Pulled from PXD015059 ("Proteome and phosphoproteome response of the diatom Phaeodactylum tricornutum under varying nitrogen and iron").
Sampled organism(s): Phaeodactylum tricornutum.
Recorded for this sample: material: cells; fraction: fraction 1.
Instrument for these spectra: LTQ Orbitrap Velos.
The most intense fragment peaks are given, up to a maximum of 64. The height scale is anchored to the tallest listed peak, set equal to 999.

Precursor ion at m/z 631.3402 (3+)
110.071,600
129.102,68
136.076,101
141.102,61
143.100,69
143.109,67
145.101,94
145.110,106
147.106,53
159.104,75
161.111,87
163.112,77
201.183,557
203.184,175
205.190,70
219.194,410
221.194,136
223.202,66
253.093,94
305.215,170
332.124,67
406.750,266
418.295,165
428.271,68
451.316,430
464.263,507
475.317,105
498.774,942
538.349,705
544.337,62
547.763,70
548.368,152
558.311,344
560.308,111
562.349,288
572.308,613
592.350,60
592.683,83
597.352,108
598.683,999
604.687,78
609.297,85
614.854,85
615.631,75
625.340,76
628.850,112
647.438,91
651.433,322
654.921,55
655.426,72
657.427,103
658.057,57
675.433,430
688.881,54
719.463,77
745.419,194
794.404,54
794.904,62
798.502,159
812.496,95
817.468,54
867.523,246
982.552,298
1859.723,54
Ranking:
1. (+304.21)-IGSLHDS(+79.97)FLSK(+304.21): 0.99
Modifications: an iTRAQ 8-plex tag on the N-terminus, phosphorylation on S7 and an iTRAQ 8-plex tag on K11
Share of listed intensity explained: 67%
Neutral mass: 1890.999 Da
Labelled peaks: 110.071 (imm H); 253.093 (int. HD); 305.215 (cleaved tag); 406.750 (b(5)^2); 418.295 (b(1)); 451.316 (y(1)); 464.263 (b(6)^2); 475.317 (b(2)); 498.774 (b(7)-H3PO4^2); 538.349 (y(2)); 544.337 (b(3)-H2O); 547.763 (b(7)^2); 560.308 (y(7)-H3PO4^2); 562.349 (b(3)); 572.308 (b(8)-H3PO4^2); 598.683 (precursor-H3PO4^3); 609.297 (y(7)^2); 625.340 (precursor-H2O^3); 628.850 (b(9)-H3PO4^2); 647.438 (a(4)); 651.433 (y(3)); 657.427 (b(4)-H2O); 675.433 (b(4)); 688.881 (y(10)-H3PO4^2); 798.502 (y(4)); 812.496 (b(5)); 867.523 (y(5)-H3PO4); 982.552 (y(6)-H3PO4)